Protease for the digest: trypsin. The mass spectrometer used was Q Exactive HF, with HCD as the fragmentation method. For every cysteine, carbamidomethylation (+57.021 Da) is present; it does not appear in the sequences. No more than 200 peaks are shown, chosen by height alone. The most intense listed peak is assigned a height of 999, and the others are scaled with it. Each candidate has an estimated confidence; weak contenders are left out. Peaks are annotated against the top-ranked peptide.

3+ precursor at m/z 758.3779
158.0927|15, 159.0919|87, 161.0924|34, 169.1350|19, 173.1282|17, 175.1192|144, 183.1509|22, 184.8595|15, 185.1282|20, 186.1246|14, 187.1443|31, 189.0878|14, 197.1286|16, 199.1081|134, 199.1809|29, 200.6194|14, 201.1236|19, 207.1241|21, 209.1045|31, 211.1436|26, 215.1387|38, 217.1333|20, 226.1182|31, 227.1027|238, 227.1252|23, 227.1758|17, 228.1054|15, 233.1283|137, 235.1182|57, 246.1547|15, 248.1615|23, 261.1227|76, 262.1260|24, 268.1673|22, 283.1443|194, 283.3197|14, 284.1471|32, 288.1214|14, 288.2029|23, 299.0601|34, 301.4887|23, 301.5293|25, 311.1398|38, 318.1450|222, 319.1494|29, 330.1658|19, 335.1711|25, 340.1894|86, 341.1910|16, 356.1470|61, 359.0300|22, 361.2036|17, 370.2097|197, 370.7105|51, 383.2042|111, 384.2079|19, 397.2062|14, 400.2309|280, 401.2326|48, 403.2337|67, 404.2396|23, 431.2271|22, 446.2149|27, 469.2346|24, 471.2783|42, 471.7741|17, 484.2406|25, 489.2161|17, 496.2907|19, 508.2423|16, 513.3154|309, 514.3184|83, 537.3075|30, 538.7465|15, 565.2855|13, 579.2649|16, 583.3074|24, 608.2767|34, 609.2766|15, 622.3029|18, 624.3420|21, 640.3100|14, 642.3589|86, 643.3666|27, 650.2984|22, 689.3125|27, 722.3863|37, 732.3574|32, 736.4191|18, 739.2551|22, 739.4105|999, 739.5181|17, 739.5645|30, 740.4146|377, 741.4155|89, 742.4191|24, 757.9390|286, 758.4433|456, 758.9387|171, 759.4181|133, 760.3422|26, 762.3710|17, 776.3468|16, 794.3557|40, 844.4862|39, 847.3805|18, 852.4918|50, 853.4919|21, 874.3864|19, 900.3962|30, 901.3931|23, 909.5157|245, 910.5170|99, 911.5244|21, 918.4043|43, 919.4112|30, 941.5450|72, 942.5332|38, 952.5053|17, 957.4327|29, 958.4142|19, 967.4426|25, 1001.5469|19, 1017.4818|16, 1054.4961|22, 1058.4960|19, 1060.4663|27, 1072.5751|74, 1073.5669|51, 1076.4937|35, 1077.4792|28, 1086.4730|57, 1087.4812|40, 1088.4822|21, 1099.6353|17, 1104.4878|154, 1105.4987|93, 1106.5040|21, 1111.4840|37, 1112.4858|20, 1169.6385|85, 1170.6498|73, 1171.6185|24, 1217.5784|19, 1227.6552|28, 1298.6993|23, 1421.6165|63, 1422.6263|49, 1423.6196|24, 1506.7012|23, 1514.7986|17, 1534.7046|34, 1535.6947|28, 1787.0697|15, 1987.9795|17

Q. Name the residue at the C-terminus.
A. That is arginine (R).

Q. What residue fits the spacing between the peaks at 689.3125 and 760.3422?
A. The match is alanine (A): gap 71.0297, residue mass 71.0371.

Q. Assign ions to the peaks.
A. y1 +R 175.12, y2 +A 246.15, y4 +PG 400.23, y4++ 200.62, y5 +L 513.32, y6 +E 642.36, y7 +P 739.41, y7++ 370.21, y8 +L 852.49, y9 +G 909.52, y10 +Y 1072.58, y11 +P 1169.64, b2 +FY 311.14, b6 689.31, b7 +A 760.34, b9 +GT 918.40, b10 +W 1104.49, b13 +PYG 1421.62, b14 +L 1534.70, y1-NH3 158.09, y4-NH3 383.20, y5-NH3 496.29, y6-H2O 624.34, y7-NH3 722.39, y7-H2O++ 361.20, b9-H2O 900.40, b10-H2O 1086.47, a2 283.14, a10 1076.49, int LP-CO 183.15, int PE-CO 199.11, int PH-CO 207.12, int HA 209.10, int LP 211.14, int PGA 226.12, int PE 227.10, int PY-CO 233.13, int PH 235.12, int PY 261.12, int GLP 268.17, int PYG 318.15, int LPE 340.19, int GLPE 397.21, int PYGL 431.23, W immonium 159.09, int PE isotope 228.11, int PY isotope 262.13, a2 isotope 284.15, int PYG isotope 319.15, int LPE isotope 341.19, y7++ isotope 370.71, y4-NH3 isotope 384.21, y4 isotope 401.23, y5 isotope 514.32, y6 isotope 643.37, y7 isotope 740.41, y7 2nd isotope 741.42, y7 3rd isotope 742.42, y8 isotope 853.49, b9-H2O isotope 901.39, y9 isotope 910.52, y9 2nd isotope 911.52, b9 isotope 919.41, b10-H2O isotope 1087.48, b10-H2O 2nd isotope 1088.48, b10 isotope 1105.50, b10 2nd isotope 1106.50, y11 isotope 1170.65, b13 isotope 1422.63, b13 2nd isotope 1423.62, b14 isotope 1535.69

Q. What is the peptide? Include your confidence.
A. FYGSPHAGTWPYGLPELPGAR (prob. 0.99)

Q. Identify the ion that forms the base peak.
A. Assignment for m/z 739.4105: y7, i.e. the last 7 residues (PELPGAR), charge 1+.

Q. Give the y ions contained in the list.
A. y1, y2, y4, y5, y6, y7, y8, y9, y10 and y11.

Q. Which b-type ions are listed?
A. b2, b6, b7, b9, b10, b13 and b14.

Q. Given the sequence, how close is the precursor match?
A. Theoretical m/z = 758.3761, thus error = +2.3 ppm.